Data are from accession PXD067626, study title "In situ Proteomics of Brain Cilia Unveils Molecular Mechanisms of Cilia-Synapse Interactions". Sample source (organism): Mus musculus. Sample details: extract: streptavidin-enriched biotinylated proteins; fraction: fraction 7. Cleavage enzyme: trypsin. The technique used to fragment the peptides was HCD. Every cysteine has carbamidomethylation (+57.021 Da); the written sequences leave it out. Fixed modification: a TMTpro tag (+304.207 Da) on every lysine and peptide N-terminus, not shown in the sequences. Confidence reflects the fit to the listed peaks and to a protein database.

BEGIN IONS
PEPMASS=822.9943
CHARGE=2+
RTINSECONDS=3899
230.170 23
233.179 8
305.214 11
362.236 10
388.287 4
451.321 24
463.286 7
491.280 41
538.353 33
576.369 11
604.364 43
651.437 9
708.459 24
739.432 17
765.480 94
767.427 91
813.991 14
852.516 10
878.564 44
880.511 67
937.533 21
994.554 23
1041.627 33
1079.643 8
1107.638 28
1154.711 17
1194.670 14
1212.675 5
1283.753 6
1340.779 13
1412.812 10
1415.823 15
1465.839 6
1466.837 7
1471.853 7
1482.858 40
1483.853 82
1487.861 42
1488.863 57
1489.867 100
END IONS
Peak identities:
305.214: whole tag
362.236: b1
451.321: y1
463.286: a2
491.280: b2
538.353: y2
576.369: a3
604.364: b3
651.437: y3
708.459: y4
739.432: a4
765.480: y5
767.427: b4
813.991: parent-H2O^2+
852.516: a5
878.564: y6
880.511: b5
937.533: b6
994.554: b7
1041.627: y7
1079.643: a8
1107.638: b8
1154.711: y8
1194.670: b9
1283.753: y9
Call: GELYIGGLSK
Conf.: 99%
Other candidates: none found
Modifications: only the fixed ones; Molecular formula: C63[13C]14H127N13[15N]4O21; Monoisotopic mass: 1643.9744 Da; Precursor mass error: -0.2 ppm; Share of listed intensity explained: 63%; Bonds covered: 9 of 9; Observed mass: 1643.974 Da; Order not fixed by the main ion series: none